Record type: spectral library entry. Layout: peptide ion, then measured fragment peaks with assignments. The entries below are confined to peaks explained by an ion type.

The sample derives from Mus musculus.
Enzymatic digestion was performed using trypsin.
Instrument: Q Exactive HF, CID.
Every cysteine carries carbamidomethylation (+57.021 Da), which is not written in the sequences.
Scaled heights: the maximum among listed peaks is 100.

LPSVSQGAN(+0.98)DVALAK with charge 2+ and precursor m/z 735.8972
298.179 11 b(3)
369.250 6 a(4)
397.246 4 b(4)
402.276 4 y(4)
466.269 3 b(5)-H2O
616.370 4 y(6)
670.846 4 y(14)-NH3++
679.351 34 y(14)++
727.384 3 precursor-NH3++
859.453 17 y(9)
987.524 3 y(10)
1074.537 10 y(11)
1140.569 4 b(12)
1470.783 100 precursor
Match probability: 95%

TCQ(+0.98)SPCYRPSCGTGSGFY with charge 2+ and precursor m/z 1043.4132
262.090 1 b(2)
391.130 4 b(3)
473.208 1 y(4)
478.159 4 b(4)
530.223 1 y(5)
631.270 2 y(6)
688.297 2 y(7)
898.304 3 b(7)
943.867 1 b(17)-H2O++
1032.414 9 y(10)
1034.400 2 precursor-H2O++
1188.510 3 y(11)
1695.691 3 y(15)
1739.655 3 b(16)-H2O
1757.672 4 b(16)
1876.750 3 a(17)
1904.742 11 b(17)
2085.812 100 precursor
Match probability: 99%